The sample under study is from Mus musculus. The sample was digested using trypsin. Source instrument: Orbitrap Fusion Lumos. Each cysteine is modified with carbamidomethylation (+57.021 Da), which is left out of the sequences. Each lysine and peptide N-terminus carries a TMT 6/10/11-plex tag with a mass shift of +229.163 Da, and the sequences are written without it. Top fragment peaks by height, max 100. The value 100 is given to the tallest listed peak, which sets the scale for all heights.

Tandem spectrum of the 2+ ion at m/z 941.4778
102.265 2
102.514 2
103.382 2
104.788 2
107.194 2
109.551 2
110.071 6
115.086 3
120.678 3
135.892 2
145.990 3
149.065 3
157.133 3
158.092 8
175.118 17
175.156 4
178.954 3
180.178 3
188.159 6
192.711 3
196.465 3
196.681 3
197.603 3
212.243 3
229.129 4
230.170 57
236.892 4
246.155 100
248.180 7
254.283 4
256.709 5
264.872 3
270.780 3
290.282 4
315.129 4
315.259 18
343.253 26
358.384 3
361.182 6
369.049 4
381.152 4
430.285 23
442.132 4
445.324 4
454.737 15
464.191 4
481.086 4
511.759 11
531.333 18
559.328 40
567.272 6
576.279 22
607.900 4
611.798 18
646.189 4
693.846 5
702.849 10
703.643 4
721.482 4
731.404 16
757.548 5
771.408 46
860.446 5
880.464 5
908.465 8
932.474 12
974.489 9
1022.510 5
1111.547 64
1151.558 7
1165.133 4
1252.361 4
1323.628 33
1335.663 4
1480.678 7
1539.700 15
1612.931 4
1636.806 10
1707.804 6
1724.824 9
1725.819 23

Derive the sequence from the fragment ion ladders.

At charge 2+, a precursor m/z of 941.4778 gives a neutral mass of 1880.941 Da.

y ladder from the C-terminus, baseline water + proton = 19.018:
y1 175.118: +156.100 = R
y2 246.155: +71.037 = A
y3 361.182: +115.027 = D
y ion 731.404: +370.222 = unidentified residues
y ion 860.446: +129.042 = E
y ion 974.489: +114.043 = N
y ion 1111.547: +137.058 = H
y ion 1323.628: +212.081 = a gap that may be D + P (this step gives no order)
y ion 1539.700: +216.072 = a gap that may be D + T, or E + S (this step gives no order)
What remains between the final y ion and the whole peptide (MH+)? 342.25 = L/I with the terminal +229.16

Series: b; read from: N-terminus; start: a proton (1.007):
b1 343.253: +342.246 = L/I with the terminal +229.16
b2 430.285: +87.032 = S
b3 559.328: +129.043 = E
b5 771.408: +212.080 = a gap that may be D + P (this step gives no order)
b6 908.465: +137.057 = H
b7 1022.510: +114.045 = N
b8 1151.558: +129.048 = E
b10 1335.663: +184.105 = a gap that may be A + L/I (this step gives no order)
b ion 1636.806: +301.143 = unidentified residues
Subtract the last b ion from the whole peptide (MH+, less water): 227.13 = a gap that may be A + R, or L/I + N, or Q + V (this step gives no order)

Across the two ladders, b 1335.663 to the complement of y 361.182: 186.11 = a gap that may be S + V (this step gives no order)

These steps get as far as LSE<gap 212.080>HNE<gap 184.105><gap 186.11>DAR, leaving the gaps open. L = Leu or Ile.

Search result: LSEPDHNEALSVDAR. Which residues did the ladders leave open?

212.080 Da is PD, whose residues add up to 212.080.
184.105 Da is AL, whose residues add up to 184.121.
186.11 Da is SV, whose residues add up to 186.100.
Calculated mass 1880.943 Da; observed 1880.941 Da.

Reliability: 0.99
Interpreted peaks: 246.155 y2, 1111.547 y10, 230.170 whole tag, 771.408 b5, 559.328 b3, 1323.628 y12, 343.253 b1, 430.285 b2, 576.279 b8²⁺, 611.798 b9²⁺, 315.259 a1, 531.333 a3, 175.118 y1, 731.404 y7, 1539.700 y14, 932.474 prec-H2O²⁺, 511.759 b7²⁺, 1636.806 b13, 702.849 b11-H2O²⁺, 974.489 y9, 158.092 y1-NH3, 908.465 b6, 1151.558 b8, 110.071 imm H, 567.272 b8-H2O²⁺, 361.182 y3, 1022.510 b7, 860.446 y8, 229.129 y2-NH3, 315.129 internal NEA, 381.152 internal HNE, 1335.663 b10, 464.191 internal PDHN